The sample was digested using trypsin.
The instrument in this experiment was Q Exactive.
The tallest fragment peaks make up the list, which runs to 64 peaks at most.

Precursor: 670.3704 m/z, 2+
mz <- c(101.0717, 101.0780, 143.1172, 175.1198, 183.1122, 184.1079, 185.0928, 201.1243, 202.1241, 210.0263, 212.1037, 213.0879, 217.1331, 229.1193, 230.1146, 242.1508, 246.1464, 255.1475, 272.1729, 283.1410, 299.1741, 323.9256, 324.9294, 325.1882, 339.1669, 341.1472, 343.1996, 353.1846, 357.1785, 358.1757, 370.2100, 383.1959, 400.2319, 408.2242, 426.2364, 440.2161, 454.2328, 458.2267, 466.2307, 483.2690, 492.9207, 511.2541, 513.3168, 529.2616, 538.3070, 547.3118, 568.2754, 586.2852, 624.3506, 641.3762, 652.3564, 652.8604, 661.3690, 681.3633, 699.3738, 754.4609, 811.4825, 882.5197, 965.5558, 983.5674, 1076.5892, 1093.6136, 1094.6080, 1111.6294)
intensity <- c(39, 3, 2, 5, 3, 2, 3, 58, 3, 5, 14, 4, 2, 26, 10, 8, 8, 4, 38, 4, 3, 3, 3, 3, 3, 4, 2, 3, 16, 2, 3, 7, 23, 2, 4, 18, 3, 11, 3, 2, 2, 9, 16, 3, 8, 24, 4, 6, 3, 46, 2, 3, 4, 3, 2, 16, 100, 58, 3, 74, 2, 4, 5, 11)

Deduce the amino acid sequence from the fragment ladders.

Taking the precursor at m/z 670.3704 with its charge of 2+, we get a neutral mass of 1338.726 Da.

y ions: C-terminus first, starting mass water plus a proton (19.018):
y1 175.1198: +156.1020 = R
y2 272.1729: +97.0531 = P
y3 400.2319: +128.0590 = Q
y4 513.3168: +113.0849 = L/I
y5 641.3762: +128.0594 = Q
y6 754.4609: +113.0847 = L/I
y7 811.4825: +57.0216 = G
y8 882.5197: +71.0372 = A
y9 983.5674: +101.0477 = T
y10 1111.6294: +128.0620 = Q
Step from the final y ion to the whole peptide (MH+): 228.10 = a gap that may be D + L/I, or E + V, or M + P, or N + N (this step gives no order)

b series, reading in from the N-terminus, initial value a proton (1.007):
b2 229.1193: +228.1120 = a gap that may be D + L/I, or E + V, or M + P (this step gives no order)
b3 357.1785: +128.0592 = Q
b4 458.2267: +101.0482 = T
b5 529.2616: +71.0349 = A
b6 586.2852: +57.0236 = G
b7 699.3738: +113.0886 = L/I

Partial sequence: [gap 228.1120]QTAGLQLQPR. Leu and Ile weigh the same, so both are written L.

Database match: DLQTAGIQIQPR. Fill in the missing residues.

228.1120: DL, 228.111 by calculation
Total: 1338.726 Da calculated, 1338.726 Da from the precursor.

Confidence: firm
Peak labels: 175.1198 y1 +R, 272.1729 y2 +P, 400.2319 y3 +Q, 513.3168 y4 +I, 641.3762 y5 +Q, 754.4609 y6 +I, 811.4825 y7 +G, 882.5197 y8 +A, 983.5674 y9 +T, 1111.6294 y10 +Q, 229.1193 b2 +DL, 357.1785 b3 +Q, 458.2267 b4 +T, 529.2616 b5 +A, 586.2852 b6 +G, 699.3738 b7 +I, 255.1475 y2-NH3, 624.3506 y5-NH3, 965.5558 y9-H2O, 1093.6136 y10-H2O, 1094.6080 y10-NH3, 547.3118 y10-H2O(2+), 339.1669 b3-H2O, 440.2161 b4-H2O, 511.2541 b5-H2O, 568.2754 b6-H2O, 681.3633 b7-H2O, 201.1243 a2, 661.3690 parent-H2O(2+), 212.1037 QT-H2O internal, 230.1146 QT internal, 242.1508 LQ internal, 299.1741 GIQ internal, 325.1882 LQT-H2O internal, 343.1996 LQT internal, 358.1757 QTAG internal, 370.2100 QIQ internal, 101.0717 imm Q